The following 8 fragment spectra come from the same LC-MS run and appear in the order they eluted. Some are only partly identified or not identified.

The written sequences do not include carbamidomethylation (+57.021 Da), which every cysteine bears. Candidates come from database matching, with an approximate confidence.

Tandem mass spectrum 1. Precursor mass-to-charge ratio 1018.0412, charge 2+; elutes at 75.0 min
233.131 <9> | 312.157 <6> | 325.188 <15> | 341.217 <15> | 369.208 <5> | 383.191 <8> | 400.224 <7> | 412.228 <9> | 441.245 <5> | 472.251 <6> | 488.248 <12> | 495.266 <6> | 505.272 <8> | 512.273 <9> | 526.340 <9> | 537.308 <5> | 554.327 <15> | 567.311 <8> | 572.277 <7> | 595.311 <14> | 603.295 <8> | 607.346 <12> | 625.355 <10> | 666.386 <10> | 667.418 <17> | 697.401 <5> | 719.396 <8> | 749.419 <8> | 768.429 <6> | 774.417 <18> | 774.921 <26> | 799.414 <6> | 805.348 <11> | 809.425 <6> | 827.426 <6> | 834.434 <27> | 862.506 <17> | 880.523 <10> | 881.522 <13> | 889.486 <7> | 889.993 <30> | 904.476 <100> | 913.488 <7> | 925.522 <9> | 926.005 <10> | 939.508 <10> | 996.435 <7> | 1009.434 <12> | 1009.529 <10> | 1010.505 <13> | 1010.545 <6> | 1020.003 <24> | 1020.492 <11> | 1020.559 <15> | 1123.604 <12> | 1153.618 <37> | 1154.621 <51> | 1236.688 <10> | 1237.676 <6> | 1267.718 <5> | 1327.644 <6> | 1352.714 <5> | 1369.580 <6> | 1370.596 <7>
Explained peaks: {"y4+": 505.27, "y6+ +TI": 719.40, "y9+ +YQL": 1123.60, "y10+ +I": 1236.69, "y13++ +PVD": 774.42, "y15++ +PY": 904.48, "b3+ +NLP": 325.19, "b4+ +Y": 488.25, "b7+ +PVD": 799.41, "y8-NH3++": 472.25, "precursor-NH3++": 1009.53, "int PVD": 312.16, "int PYPVD": 572.28, "y13++ isotope": 774.92}
Proposed peptides:
- NLPYPVDIYQLTIDKDK	probable
Error: +0.2 ppm; Intensity explained: 30%; Measured neutral mass: 2034.068 Da

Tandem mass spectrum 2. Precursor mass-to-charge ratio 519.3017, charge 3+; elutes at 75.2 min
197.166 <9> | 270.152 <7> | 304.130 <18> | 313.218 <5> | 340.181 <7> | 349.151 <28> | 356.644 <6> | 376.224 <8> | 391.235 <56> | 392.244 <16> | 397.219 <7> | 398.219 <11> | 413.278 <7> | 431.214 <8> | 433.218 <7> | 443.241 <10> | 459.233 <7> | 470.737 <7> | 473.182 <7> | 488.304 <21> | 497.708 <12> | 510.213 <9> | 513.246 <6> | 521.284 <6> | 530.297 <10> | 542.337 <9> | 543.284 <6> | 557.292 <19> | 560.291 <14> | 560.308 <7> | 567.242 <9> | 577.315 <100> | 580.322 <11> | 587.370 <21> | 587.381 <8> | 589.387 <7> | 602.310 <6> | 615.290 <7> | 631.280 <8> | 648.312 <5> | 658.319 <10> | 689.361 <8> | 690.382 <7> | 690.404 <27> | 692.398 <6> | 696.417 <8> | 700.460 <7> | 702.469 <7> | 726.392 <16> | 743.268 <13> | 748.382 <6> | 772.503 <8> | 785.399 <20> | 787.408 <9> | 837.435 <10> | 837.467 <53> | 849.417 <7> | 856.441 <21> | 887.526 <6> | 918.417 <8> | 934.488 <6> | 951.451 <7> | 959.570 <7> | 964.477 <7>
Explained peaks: {"y4+": 488.30, "y5+ +V": 587.38, "y6+ +L": 700.46, "b3+ +KAI": 313.22, "b5+ +ED": 557.29, "b7+ +LD": 785.40, "b8+ +A": 856.44}
Proposed peptides:
- KAIEDLDALVLDIK	probable
Error: -2.3 ppm; Intensity explained: 12%; Measured neutral mass: 1554.883 Da

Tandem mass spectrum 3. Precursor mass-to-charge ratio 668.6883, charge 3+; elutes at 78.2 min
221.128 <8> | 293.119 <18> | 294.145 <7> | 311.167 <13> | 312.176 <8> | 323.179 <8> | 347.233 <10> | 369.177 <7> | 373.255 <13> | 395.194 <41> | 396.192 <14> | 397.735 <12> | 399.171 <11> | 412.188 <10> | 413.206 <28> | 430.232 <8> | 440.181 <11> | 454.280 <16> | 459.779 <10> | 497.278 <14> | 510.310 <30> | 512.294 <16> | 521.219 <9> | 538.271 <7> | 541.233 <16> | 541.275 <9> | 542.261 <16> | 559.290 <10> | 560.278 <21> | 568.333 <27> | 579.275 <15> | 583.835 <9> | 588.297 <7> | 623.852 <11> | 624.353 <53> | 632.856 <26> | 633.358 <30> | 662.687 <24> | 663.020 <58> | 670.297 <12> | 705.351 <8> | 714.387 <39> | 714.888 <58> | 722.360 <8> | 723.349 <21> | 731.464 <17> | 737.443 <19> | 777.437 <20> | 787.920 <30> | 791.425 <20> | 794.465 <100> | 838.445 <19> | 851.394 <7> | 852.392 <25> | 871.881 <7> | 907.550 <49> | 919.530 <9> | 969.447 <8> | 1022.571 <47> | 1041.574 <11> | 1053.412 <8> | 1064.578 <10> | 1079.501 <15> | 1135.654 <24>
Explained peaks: {"y3+ +VVR": 373.26, "y4+ +H": 510.31, "y5+ +N": 624.35, "y6+ +L": 737.44, "y7+ +G": 794.47, "y7++": 397.74, "y8+ +L": 907.55, "y8++": 454.28, "y9+ +D": 1022.57, "y10+ +L": 1135.65, "y10++": 568.33, "y11++ +E": 632.86, "y12++ +Y": 714.39, "y13++ +F": 787.92, "y14++ +T": 838.45, "b4+": 430.23, "y7-NH3+": 777.44, "y11-H2O++": 623.85, "b4-NH3+": 413.21, "b5-H2O+": 559.29, "b5-NH3+": 560.28, "b6-H2O+": 722.36, "b7-H2O+": 851.39, "b9-H2O+": 1079.50, "precursor-H2O+++": 662.69, "precursor-NH3+++": 663.02, "int TFY": 412.19, "int FYE": 440.18, "int TFYE": 541.23, "y11++ isotope": 633.36, "y12++ isotope": 714.89}
Proposed peptides:
- QSLTFYELDLGLNHVVR	secure
Error: -2.3 ppm; Intensity explained: 67%; Measured neutral mass: 2003.043 Da

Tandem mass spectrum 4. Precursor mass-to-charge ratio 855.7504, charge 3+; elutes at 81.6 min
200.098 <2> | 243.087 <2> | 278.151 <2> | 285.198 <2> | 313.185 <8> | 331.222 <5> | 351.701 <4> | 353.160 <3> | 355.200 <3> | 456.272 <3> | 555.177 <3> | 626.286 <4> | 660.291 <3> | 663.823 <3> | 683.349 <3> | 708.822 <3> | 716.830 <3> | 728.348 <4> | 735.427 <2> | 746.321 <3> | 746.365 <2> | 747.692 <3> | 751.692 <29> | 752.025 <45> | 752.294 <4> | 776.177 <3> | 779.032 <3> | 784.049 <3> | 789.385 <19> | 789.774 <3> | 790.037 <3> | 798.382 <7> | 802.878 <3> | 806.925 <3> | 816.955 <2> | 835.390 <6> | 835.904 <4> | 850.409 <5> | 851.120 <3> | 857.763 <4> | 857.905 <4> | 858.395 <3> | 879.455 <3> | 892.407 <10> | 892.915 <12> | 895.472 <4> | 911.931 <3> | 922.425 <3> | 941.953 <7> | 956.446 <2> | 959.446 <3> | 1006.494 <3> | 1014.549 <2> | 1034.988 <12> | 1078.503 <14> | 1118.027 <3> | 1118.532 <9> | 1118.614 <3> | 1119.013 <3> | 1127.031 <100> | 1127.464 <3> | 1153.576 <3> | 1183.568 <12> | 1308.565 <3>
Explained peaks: {"y2+ +RR": 331.22, "y10++": 663.82, "y11++ +E": 728.35, "y13++ +VD": 835.39, "y14++ +N": 892.41, "y15++ +V": 941.95, "y16++ +W": 1034.99, "y17++ +S": 1078.50, "y18++ +P": 1127.03, "y18+++": 751.69, "y19++ +I": 1183.57, "y19+++": 789.39, "b3+ +AQI": 313.19, "b6+ +PSW": 683.35, "y18-H2O++": 1118.03, "y18-NH3++": 1118.53, "y18+++ isotope": 752.03, "y14++ isotope": 892.92}
Proposed peptides:
- AQIPSWVNVDEFNELYVDDRR	secure
Error: -0.1 ppm; Intensity explained: 67%; Measured neutral mass: 2564.229 Da

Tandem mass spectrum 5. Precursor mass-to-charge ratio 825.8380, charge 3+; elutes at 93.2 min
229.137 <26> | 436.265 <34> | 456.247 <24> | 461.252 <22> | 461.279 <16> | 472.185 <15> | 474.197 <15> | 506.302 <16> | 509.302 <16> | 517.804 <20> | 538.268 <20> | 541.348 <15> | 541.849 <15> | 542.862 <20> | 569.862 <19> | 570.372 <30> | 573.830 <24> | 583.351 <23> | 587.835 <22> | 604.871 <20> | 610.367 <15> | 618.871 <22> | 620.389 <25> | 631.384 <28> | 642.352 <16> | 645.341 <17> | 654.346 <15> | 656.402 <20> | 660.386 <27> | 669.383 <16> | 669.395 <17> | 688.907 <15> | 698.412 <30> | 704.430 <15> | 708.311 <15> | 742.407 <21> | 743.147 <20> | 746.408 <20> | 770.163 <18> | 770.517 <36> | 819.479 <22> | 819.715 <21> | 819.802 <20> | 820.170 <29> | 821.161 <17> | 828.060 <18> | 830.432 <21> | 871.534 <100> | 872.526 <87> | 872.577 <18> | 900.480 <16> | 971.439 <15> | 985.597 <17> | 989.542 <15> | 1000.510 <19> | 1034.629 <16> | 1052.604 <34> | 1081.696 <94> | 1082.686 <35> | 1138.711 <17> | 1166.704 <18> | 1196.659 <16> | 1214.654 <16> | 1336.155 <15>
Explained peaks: {"y7+": 770.52, "y10+ +PLT": 1081.70, "y10++": 541.35, "y11+ +G": 1138.71, "y11++": 569.86, "y12++ +T": 620.39, "b6+": 642.35, "b10+": 1052.60, "b11++ +I": 583.35, "b12++ +A": 618.87, "b13++ +T": 669.40, "b10-H2O++": 517.80, "b12-NH3++": 610.37, "b13-H2O++": 660.39, "b14-H2O++": 688.91, "precursor-NH3+++": 820.17, "y10++ isotope": 541.85}
Proposed peptides:
- ITDVGRPVTLIATGPLTNVALLLK	probable
Error: +3.5 ppm; Intensity explained: 29%; Measured neutral mass: 2474.492 Da

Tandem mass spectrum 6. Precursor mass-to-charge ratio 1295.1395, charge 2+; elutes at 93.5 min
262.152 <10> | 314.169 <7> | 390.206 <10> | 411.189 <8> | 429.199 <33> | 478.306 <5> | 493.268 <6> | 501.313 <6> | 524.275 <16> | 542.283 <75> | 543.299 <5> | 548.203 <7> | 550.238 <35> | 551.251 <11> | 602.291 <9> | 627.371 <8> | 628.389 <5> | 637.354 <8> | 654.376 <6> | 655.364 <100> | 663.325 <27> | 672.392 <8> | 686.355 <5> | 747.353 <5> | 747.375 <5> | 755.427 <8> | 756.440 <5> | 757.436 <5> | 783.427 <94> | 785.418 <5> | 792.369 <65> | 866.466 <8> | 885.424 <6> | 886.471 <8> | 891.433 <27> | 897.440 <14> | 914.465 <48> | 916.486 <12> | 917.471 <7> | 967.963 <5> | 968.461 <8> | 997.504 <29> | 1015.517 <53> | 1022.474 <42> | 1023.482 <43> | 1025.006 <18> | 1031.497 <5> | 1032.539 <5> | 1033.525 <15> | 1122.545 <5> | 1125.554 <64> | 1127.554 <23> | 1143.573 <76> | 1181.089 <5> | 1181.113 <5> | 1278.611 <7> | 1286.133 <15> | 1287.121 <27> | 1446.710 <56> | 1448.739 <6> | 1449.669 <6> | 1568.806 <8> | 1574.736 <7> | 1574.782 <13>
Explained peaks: {"y2+ +SR": 262.15, "y3+ +Q": 390.21, "y4+ +C": 550.24, "y5+ +L": 663.33, "y6+ +E": 792.37, "y7+ +V": 891.43, "y8+ +M": 1022.47, "y12+": 1446.71, "y13+ +Q": 1574.78, "y16++ +QMT": 967.96, "y20++": 1181.09, "b4+": 429.20, "b5+ +I": 542.28, "b6+ +I": 655.36, "b7+ +Q": 783.43, "b8+ +M": 914.47, "b9+ +T": 1015.52, "b10+ +Q": 1143.57, "b4-H2O+": 411.19, "b5-H2O+": 524.28, "b6-H2O+": 637.35, "b8-NH3+": 897.44, "b9-H2O+": 997.50, "b10-H2O+": 1125.55, "a6+": 627.37, "a7+": 755.43, "a8+": 886.47, "precursor-H2O++": 1286.13, "int AEI": 314.17, "y16++ isotope": 968.46, "y8+ isotope": 1023.48}
Proposed peptides:
- EVAEIIQMTQPDIVMVELCQSR	secure
Error: -0.1 ppm; Intensity explained: 79%; Measured neutral mass: 2588.264 Da

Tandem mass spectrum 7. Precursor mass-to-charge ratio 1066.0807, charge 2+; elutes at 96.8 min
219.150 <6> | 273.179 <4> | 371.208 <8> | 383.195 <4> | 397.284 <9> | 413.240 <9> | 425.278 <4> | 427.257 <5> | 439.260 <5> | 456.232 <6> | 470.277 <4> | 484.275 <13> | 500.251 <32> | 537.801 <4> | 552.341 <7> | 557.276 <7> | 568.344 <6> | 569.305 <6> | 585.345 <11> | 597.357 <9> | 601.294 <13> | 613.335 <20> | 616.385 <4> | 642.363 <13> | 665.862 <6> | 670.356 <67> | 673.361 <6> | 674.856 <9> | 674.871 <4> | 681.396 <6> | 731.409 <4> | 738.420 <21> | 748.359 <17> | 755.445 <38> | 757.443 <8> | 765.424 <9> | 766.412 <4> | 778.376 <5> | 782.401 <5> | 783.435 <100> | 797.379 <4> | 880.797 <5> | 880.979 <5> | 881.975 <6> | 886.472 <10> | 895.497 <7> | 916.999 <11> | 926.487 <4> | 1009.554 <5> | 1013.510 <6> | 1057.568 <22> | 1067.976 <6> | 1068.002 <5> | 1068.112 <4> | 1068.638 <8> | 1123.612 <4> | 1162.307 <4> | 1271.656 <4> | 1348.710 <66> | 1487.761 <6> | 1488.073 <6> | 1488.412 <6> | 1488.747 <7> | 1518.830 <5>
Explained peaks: {"y6+": 782.40, "y7+ +L": 895.50, "y9+ +LD": 1123.61, "y12+ +PGA": 1348.71, "y12++": 674.86, "y13++ +L": 731.41, "y14+ +G": 1518.83, "y16++ +EL": 880.98, "b3+ +WIA": 371.21, "b4+ +E": 500.25, "b5+ +L": 613.34, "b6+ +G": 670.36, "b7+ +L": 783.44, "y12-H2O++": 665.86, "b7-H2O+": 765.42, "a6+": 642.36, "a7+": 755.45, "precursor-NH3++": 1057.57, "int ELGL": 413.24, "int IAEL": 427.26}
Proposed peptides:
- WIAELGLPGALDLTYEITR	uncertain
- WIAELGLPGALDLTYELTR	uncertain
Measured neutral mass: 2130.147 Da

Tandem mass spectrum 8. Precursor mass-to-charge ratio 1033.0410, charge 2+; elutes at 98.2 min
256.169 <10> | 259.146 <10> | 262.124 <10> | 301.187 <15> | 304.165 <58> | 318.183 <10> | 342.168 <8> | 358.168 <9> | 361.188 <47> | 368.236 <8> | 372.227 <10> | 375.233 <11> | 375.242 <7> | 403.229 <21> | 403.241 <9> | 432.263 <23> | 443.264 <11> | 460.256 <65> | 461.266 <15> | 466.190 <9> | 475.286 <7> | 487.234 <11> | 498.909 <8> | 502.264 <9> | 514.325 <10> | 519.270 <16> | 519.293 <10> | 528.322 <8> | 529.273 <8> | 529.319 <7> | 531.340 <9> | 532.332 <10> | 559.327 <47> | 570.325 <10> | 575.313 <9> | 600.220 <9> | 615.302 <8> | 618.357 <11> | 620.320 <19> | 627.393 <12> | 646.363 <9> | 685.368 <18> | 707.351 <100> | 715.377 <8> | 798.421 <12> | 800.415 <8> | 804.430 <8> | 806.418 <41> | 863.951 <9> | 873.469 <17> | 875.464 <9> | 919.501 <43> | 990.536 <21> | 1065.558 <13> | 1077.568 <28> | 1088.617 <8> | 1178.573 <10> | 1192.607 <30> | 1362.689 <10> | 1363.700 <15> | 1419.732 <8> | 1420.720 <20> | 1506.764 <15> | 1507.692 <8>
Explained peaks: {"y4+": 519.27, "y5+ +T": 620.32, "y6+ +S": 707.35, "y7+ +V": 806.42, "y8+ +L": 919.50, "y9+ +A": 990.54, "y10+ +S": 1077.57, "y11+ +D": 1192.61, "y13+ +GI": 1362.69, "y14+ +G": 1419.73, "y15+ +S": 1506.76, "b3+ +GFV": 304.17, "b4+ +V": 403.23, "b5+ +G": 460.26, "b6+ +V": 559.33, "b7+ +S": 646.36, "b10+ +GGI": 873.47, "b8-H2O+": 685.37, "a5+": 432.26, "a7+": 618.36, "y13+ isotope": 1363.70}
Proposed peptides:
- GFVVGVSGGIDSALVSTLCAR	secure
Error: +0.0 ppm; Intensity explained: 57%; Measured neutral mass: 2064.067 Da

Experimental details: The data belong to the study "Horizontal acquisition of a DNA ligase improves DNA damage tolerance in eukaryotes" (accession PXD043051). Sample organism: Adineta vaga. Recorded for this sample: material: whole animal soluble protein extract. Proteins were cut into peptides with trypsin. MS instrument: timsTOF Pro.